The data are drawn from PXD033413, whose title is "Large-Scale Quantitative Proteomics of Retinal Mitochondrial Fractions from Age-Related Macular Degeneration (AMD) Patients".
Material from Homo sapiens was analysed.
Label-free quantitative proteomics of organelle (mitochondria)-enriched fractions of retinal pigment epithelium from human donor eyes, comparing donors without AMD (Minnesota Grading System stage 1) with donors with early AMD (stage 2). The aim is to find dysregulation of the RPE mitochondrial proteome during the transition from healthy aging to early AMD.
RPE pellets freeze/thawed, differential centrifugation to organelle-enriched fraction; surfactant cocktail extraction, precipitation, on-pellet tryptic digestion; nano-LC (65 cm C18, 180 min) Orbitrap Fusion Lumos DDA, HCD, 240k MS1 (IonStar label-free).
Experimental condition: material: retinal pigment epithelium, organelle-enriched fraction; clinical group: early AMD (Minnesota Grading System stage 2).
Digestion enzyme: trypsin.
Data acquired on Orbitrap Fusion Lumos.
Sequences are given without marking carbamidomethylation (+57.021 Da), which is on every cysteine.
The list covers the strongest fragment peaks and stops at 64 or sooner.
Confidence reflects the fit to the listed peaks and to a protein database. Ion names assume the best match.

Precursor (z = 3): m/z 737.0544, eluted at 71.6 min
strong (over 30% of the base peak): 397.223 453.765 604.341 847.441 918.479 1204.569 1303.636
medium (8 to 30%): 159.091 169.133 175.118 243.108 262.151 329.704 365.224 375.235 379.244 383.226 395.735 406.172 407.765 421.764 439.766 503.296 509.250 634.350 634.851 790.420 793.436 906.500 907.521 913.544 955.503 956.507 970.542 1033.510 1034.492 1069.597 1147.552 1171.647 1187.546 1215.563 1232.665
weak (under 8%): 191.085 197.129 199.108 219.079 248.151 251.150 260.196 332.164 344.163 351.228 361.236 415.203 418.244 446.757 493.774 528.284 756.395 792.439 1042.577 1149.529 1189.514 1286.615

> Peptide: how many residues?
20 residues.

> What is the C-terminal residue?
Residue: arginine (R).

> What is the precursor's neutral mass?
2208.141 Da [(m/z − 1.00728) × 3].

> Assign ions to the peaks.
y11+ 1204.57
y7+ 847.44
y8+ 918.48
y12+ 1303.64
b7++ 397.22
y5+ 604.34
b8++ 453.77
y11-NH3+ 1187.55
y10+ 1147.55
y6+ 790.42
y9+ 1033.51
y2+ 262.15
b7+ 793.44
y4+ 503.30
b3+ 379.24
immonium W 159.09
y1+ 175.12
y3+ 375.24
PV-CO internal 169.13
y12-NH3+ 1286.62
M(ox)AL internal 332.16
b3-H2O+ 361.24
PVM(ox)A internal 415.20
PV internal 197.13
PVM(ox) internal 344.16
b2-H2O+ 248.15
M(ox)A-CO internal 191.09
PVM(ox)AL internal 528.28
M(ox)A internal 219.08

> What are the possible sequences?
HKIPVM(ox)ALVGNDAGWTQISR
Reliability: firm

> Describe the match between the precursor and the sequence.
The m/z calculates to 737.0564, so the error is -2.7 ppm.

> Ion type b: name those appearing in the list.
b3, b7 and b8.

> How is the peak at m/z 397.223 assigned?
The ion observed at m/z 397.223 is b7++. It represents the first 7 residues (HKIPVMA), charge 2+.